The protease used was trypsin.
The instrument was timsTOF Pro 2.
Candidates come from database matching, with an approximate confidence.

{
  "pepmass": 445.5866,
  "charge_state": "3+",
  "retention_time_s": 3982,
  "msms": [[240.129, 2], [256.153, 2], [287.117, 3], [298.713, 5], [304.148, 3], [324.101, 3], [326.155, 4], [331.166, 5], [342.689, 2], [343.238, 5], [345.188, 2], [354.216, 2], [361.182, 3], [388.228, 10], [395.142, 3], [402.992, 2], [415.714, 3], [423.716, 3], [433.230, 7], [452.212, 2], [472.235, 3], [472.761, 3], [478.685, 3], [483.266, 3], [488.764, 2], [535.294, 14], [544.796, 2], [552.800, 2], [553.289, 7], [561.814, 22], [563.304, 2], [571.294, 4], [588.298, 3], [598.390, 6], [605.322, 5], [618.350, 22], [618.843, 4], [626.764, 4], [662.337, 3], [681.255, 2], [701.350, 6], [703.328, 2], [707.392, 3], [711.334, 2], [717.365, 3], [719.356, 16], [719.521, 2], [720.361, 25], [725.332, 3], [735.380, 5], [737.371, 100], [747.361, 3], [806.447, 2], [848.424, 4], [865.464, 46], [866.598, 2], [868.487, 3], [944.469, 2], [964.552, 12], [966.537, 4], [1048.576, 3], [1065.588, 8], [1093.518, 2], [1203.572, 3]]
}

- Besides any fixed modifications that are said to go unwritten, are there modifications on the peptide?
  Yes, namely oxidation on W7.

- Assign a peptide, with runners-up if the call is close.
  VLGTVKW(ox)FNVR
Confidence: high
Competing matches: none found

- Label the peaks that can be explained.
  y3 (388.228), y6^2+ (433.230), y4 (535.294), y9-18^2+ (552.800), y9-17^2+ (553.289), y9^2+ (561.814), b6 (598.390), y10^2+ (618.350), y5 (737.371), y6 (865.464), y7 (964.552), y8-17 (1048.576), y8 (1065.588)

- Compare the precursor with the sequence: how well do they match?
  The calculated m/z is 445.5908, so the error is -9.5 ppm.

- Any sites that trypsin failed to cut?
  1 altogether: after K6.